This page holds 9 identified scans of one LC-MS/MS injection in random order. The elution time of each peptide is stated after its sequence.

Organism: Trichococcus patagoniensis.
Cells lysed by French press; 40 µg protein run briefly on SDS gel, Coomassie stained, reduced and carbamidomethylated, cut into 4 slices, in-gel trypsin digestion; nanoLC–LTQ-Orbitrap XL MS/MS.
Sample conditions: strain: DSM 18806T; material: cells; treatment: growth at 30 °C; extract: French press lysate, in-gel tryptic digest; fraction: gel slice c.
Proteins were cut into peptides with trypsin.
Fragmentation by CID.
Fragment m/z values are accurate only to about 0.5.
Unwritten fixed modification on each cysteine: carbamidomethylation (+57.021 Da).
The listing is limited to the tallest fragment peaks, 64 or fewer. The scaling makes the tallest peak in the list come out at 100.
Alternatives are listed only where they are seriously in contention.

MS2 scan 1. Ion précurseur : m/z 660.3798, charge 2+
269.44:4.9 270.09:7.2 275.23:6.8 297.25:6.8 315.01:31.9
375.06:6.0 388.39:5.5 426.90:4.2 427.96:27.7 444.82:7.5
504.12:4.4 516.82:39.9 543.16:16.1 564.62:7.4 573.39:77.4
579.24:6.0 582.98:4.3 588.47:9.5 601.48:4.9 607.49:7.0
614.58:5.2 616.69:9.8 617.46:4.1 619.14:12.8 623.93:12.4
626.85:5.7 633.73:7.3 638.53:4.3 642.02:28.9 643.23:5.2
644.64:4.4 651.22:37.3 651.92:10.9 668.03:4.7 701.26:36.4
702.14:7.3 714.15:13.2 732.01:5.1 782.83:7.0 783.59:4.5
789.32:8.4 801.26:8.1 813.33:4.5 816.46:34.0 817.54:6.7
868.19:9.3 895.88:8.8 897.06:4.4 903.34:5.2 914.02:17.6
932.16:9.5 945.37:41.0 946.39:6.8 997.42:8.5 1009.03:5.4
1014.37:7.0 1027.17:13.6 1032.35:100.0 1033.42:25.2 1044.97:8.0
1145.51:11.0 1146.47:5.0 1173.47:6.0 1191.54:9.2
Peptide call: SSISEDLSIIKK, 0.99
Peak annotations:
b3-H2O 270.09
y2 275.23
b4 375.06
b5 504.12
y9(2+) 516.82
y10(2+) 573.39
y5 588.47
y11(2+) 616.69
b6 619.14
precursor-H2O(2+) 651.22
y6 701.26
y6+i 702.14
b7-H2O 714.15
b7 732.01
b8-H2O 801.26
y7 816.46
y7+i 817.54
b9 932.16
y8 945.37
y8+i 946.39
y9-H2O 1014.37
y9 1032.35
y9+i 1033.42
y10 1145.51
y10+i 1146.47
b11 1173.47
tR = 30.0 min

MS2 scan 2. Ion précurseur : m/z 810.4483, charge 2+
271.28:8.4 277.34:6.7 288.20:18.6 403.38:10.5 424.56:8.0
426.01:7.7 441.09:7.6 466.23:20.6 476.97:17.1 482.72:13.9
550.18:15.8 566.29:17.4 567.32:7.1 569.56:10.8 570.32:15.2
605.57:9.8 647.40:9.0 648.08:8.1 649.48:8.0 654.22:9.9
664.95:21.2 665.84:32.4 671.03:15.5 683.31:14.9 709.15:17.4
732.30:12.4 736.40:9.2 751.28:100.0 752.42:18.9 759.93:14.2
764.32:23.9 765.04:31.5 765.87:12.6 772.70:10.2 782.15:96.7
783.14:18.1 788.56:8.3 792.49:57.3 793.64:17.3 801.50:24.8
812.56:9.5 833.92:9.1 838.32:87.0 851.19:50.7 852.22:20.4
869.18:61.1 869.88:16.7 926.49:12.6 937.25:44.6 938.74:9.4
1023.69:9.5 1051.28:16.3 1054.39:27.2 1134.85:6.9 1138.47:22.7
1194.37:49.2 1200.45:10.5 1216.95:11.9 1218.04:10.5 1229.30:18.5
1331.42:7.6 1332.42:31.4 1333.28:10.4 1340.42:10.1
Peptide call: LAQLGSLVSGQYDIR, 0.99
Peak annotations:
y2 288.20
b4 426.01
b5-NH3 466.23
y4 566.29
y4+i 567.32
b6 570.32
y12(2+) 654.22
b7 683.31
y6 751.28
y6+i 752.42
b8-H2O 764.32
b8 782.15
b8+i 783.14
precursor-H2O(2+) 801.50
y7 838.32
b9-H2O 851.19
b9-H2O+i 852.22
b9 869.18
b10 926.49
y8 937.25
b11 1054.39
y11 1194.37
b12-NH3 1200.45
b13 1332.42
b13+i 1333.28
tR = 37.4 min

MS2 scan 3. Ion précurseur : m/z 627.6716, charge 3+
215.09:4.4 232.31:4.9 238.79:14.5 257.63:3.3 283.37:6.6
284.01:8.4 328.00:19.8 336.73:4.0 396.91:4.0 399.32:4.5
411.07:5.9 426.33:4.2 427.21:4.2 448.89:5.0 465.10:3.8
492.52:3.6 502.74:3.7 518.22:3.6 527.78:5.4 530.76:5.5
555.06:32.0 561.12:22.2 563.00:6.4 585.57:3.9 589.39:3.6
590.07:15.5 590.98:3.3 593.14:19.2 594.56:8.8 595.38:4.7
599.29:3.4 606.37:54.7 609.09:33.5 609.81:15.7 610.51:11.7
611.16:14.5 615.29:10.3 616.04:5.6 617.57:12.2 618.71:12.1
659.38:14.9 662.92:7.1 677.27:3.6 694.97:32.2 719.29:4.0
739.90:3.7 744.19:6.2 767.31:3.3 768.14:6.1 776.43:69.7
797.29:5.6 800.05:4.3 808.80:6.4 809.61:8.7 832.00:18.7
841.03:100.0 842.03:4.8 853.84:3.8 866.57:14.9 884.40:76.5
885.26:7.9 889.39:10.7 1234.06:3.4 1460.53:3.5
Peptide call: LSEYAM(+15.99)QLQEKQKLR, 0.99
Peak annotations:
y5(2+) 336.73
y3-NH3 399.32
y13-H2O(3+) 555.06
y13(3+) 561.12
y14(3+) 590.07
y10(2+) 659.38
y11(2+) 694.97
y12(2+) 776.43
y13-H2O(2+) 832.00
y13(2+) 841.03
y14(2+) 884.40
tR = 18.4 min

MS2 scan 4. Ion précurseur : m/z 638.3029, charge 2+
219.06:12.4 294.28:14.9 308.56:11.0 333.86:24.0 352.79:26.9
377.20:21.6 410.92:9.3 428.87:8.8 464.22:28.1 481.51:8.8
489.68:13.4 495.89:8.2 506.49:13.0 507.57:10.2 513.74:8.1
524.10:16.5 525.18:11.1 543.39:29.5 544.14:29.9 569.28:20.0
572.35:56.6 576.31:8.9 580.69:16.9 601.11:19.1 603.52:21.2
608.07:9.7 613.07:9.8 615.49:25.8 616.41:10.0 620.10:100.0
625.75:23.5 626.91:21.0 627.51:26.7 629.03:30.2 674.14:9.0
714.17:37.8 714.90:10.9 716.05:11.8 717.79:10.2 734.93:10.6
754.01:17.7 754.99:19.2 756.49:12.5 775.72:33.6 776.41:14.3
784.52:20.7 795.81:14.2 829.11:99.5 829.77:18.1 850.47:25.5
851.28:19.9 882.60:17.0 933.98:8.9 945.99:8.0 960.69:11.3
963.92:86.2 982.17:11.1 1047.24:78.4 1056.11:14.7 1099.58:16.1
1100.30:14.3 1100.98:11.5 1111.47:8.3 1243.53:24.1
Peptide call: EVSMDSYGLFK, 0.99
Peak annotations:
b4-H2O 428.87
y4 464.22
y9(2+) 524.10
b5-H2O 544.14
precursor-H2O(2+) 629.03
y6 714.17
y7 829.11
b9 982.17
y9 1047.24
tR = 36.6 min

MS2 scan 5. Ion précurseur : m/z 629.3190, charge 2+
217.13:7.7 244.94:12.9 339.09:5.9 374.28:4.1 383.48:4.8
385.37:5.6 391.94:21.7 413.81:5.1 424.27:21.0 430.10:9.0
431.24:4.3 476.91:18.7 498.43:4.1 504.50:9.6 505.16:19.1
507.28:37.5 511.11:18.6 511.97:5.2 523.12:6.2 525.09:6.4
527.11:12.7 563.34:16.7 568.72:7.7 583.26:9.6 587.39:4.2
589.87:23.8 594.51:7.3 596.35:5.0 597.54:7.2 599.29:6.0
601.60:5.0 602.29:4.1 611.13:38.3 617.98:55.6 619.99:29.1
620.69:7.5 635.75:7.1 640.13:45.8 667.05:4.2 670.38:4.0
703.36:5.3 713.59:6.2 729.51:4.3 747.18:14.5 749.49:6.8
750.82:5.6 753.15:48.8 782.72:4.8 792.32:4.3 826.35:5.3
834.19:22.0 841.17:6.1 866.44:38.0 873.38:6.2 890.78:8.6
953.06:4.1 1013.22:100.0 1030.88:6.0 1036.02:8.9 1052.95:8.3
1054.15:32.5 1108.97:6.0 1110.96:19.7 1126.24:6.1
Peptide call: MIM(+15.99)LIESGYGK, 0.99
Peak annotations:
b2 244.94
b3 391.94
b4 505.16
y9(2+) 507.28
y5 511.11
y5+i 511.97
precursor-H2O(2+) 619.99
y6 640.13
b6 747.18
y7 753.15
b7 834.19
y8 866.44
b8-H2O 873.38
y9 1013.22
tR = 31.7 min

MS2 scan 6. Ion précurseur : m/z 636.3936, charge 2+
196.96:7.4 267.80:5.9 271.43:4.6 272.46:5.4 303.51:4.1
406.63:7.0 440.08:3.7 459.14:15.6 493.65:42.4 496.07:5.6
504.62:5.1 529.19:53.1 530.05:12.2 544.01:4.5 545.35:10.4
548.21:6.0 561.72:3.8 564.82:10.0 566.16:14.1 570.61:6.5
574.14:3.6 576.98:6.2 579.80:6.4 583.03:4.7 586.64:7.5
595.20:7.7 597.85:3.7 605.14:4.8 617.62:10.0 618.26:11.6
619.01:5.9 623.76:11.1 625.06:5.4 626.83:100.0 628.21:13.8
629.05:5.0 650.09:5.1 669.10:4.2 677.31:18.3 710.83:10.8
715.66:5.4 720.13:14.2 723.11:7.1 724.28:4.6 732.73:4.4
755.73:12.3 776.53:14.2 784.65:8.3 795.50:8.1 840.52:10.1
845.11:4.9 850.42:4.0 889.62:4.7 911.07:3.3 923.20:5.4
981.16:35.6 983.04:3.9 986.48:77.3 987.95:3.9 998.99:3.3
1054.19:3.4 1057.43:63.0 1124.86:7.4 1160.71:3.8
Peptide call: ITAPLVFAGAIAK, 0.99
Peak annotations:
b2-H2O 196.96
y5 459.14
y10(2+) 493.65
b5 496.07
y11(2+) 529.19
y12(2+) 579.80
b6 595.20
precursor-NH3(2+) 628.21
y7 677.31
y8 776.53
b8-H2O 795.50
y10 986.48
y11 1057.43
tR = 41.1 min

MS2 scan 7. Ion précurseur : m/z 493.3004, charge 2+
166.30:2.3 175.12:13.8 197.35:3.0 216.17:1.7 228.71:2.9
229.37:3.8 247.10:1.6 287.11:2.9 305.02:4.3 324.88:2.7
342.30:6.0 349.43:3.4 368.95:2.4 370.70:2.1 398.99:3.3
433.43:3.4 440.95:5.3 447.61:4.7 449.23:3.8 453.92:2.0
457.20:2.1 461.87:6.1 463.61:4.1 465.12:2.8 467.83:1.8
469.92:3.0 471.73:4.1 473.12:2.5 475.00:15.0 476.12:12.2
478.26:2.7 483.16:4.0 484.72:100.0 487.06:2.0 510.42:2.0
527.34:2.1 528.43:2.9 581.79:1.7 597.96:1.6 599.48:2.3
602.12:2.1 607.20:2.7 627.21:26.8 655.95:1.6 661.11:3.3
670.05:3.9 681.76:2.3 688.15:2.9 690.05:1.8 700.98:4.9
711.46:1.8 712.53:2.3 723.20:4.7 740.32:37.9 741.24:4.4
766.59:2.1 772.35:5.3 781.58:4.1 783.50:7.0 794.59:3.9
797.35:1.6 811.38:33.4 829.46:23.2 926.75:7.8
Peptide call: RGAVGSVLAR, 0.99
Peak annotations:
y1 175.12
y6 602.12
b7 627.21
b8 740.32
b8+i 741.24
y8 772.35
b9 811.38
y9 829.46
tR = 15.1 min

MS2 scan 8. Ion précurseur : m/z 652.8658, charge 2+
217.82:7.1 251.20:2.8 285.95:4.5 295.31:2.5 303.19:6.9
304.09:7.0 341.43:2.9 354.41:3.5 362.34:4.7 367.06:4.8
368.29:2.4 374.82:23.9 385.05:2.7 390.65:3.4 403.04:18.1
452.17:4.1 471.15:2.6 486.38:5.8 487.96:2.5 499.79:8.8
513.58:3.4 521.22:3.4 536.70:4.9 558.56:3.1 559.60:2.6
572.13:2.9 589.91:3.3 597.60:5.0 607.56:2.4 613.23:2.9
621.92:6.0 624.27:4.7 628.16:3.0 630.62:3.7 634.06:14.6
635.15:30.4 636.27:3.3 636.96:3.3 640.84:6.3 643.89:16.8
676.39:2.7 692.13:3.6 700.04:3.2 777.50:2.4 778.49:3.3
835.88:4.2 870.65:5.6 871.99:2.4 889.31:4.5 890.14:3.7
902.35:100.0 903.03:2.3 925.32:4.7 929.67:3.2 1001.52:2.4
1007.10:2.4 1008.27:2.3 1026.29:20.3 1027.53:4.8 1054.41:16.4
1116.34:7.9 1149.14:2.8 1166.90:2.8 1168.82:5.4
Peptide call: TSDVPIIM(+15.99)LTAK, 0.98
Peak annotations:
y2 217.82
b3-H2O 285.95
b3 304.09
a4 374.82
b4-H2O 385.05
b4 403.04
b5 499.79
b6 613.23
precursor-H2O(2+) 643.89
y6 692.13
y8 902.35
y9 1001.52
y10 1116.34
tR = 33.2 min

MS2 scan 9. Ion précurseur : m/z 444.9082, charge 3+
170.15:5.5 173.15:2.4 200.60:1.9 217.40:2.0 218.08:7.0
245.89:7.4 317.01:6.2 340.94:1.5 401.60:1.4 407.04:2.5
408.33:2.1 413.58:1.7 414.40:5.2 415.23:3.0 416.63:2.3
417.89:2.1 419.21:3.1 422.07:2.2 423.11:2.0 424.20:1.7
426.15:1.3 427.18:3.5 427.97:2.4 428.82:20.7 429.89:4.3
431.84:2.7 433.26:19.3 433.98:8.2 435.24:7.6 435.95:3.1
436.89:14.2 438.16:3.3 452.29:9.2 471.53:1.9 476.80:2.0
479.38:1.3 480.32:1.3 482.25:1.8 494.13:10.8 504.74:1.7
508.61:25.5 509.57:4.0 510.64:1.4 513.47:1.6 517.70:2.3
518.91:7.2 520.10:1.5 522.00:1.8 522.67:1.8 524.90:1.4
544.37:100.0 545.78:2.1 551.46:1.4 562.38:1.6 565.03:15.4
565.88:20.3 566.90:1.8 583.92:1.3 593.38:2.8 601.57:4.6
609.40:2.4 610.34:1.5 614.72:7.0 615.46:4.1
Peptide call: NMALANEKASKR, 0.98
Peak annotations:
b2 245.89
b3 317.01
y7(2+) 416.63
b8(2+) 436.89
y8(2+) 452.29
y9(2+) 508.61
y10(2+) 544.37
tR = 9.2 min